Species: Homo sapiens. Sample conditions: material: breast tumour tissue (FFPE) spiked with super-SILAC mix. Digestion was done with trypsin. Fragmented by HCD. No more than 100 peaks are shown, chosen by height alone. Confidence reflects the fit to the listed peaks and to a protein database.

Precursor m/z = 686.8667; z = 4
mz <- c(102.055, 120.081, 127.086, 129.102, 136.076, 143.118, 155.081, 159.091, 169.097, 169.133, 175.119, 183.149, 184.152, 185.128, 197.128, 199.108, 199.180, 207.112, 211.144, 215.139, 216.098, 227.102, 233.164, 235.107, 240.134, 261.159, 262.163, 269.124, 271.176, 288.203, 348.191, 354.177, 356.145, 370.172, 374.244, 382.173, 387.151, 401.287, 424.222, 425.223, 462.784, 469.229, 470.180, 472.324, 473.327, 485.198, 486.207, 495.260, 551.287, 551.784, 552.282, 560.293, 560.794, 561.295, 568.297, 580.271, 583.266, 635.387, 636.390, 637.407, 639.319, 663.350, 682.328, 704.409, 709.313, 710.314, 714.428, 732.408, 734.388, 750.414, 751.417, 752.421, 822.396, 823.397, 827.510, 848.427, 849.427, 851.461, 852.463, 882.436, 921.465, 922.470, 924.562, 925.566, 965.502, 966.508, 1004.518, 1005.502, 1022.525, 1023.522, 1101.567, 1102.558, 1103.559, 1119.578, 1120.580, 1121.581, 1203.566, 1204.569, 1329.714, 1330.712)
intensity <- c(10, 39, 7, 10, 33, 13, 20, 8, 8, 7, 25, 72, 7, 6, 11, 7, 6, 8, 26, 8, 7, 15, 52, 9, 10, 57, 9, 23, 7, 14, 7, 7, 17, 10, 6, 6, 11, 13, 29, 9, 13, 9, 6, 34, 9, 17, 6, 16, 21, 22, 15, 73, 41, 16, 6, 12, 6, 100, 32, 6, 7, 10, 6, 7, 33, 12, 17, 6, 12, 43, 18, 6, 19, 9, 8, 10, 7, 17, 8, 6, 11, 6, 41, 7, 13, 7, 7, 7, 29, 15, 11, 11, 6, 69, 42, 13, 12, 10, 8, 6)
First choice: LFYAPAAGGPEELVPIPGNTN[+0.9840]YAILR
Est. probability: 99%
Modifications: deamidation on N21; Monoisotopic mass: 2743.4221 Da; Explained intensity: 82%; Cleavages seen: 18 of 25; Order not fixed by the main ion series: L1-F2, P5-A6, P10-E12, L13-V14, P15-I16
Peak assignments:
imm. E	102.055
imm. F	120.081
GP-CO internal	127.086
imm. Y	136.076
GP internal	155.081
AP internal	169.097
VP-CO internal	169.133
y1	175.119
PI-CO internal	183.149
PI-CO internal iso1	184.152
AI internal	185.128
VP internal	197.128
PE-CO internal	199.108
YA-CO internal	207.112
PI internal	211.144
NT internal	216.098
PE internal	227.102
a2	233.164
YA internal	235.107
APA internal	240.134
b2	261.159
b2 iso1	262.163
PGN internal	269.124
y2-NH3	271.176
y2	288.203
YAI internal	348.191
PAAGG internal	354.177
PEE internal	356.145
PGNT internal	370.172
FYA internal	382.173
y3	401.287
b3	424.222
b3 iso1	425.223
PEEL internal	469.229
y4	472.324
y4 iso1	473.327
PGNTN[+0.9840] internal	485.198
b4	495.260
y10-H2O++	551.287
y10-NH3++	551.784
y10-NH3++ iso1	552.282
y10++	560.293
y10++ iso1	560.794
y10++ iso2	561.295
PEELV internal	568.297
y5	635.387
y5 iso1	636.390
b6	663.350
b7	734.388
y6	750.414
y6 iso1	751.417
y6 iso2	752.421
b9	848.427
b9 iso1	849.427
y7	851.461
y7 iso1	852.463
y8	965.502
y8 iso1	966.508
y9-H2O	1004.518
y9-NH3	1005.502
y9	1022.525
y9 iso1	1023.522
y10-H2O	1101.567
y10-NH3	1102.558
y10-NH3 iso1	1103.559
y10	1119.578
y10 iso1	1120.580
y10 iso2	1121.581
b12	1203.566
b12 iso1	1204.569
y12	1329.714
y12 iso1	1330.712